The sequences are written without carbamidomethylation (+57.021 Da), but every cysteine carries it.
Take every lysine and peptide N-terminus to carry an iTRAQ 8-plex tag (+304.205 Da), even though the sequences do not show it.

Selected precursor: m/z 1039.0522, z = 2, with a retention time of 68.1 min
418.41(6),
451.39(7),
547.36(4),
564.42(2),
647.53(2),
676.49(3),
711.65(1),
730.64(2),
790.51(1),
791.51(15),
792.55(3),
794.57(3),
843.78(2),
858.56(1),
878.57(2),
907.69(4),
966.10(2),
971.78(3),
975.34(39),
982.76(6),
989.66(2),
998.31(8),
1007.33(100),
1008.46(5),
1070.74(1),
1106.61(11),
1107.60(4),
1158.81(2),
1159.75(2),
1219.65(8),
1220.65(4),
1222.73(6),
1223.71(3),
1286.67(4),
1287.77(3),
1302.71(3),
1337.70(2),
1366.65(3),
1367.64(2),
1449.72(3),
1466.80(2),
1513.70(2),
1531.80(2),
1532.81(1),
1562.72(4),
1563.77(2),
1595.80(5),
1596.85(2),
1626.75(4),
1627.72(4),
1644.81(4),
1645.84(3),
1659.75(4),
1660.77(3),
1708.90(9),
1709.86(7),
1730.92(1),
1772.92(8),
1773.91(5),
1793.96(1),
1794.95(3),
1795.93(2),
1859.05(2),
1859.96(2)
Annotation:
451.39 y1
564.42 y2
858.56 y4
971.78 y5
1286.67 y8
1659.75 y11
418.41 b1
676.49 b3
791.51 b4
1007.33 b6
1106.61 b7
1219.65 b8
1366.65 b9
1626.75 b11
989.66 b6-H2O
792.55 b4 isotope
1008.46 b6 isotope
1107.60 b7 isotope
1220.65 b8 isotope
1287.77 y8 isotope
1367.64 b9 isotope
1627.72 b11 isotope
1660.77 y11 isotope
Possible peptides:
1) IEEDSEVLM[+15.9949]M[+15.9949]IK	near certain
PTMs: oxidation on M9 and oxidation on M10 | Intensity explained: 55% | Bonds covered: 9 of 11 | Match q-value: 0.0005 | Source protein: Protein CutA (Cuta, Q6MGD0) | Position in protein: 111-122 | Residues whose order the peaks leave open: S5-E6

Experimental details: This one is from Rattus rattus. Sample conditions: material: INS-1E insulinoma cells; strain: INS-1E. Proteins were subjected to digestion with trypsin. Fragment spectra were generated by CID and measured on LTQ Orbitrap Velos. Low-resolution MS/MS; allow 0.5 m/z on fragment masses.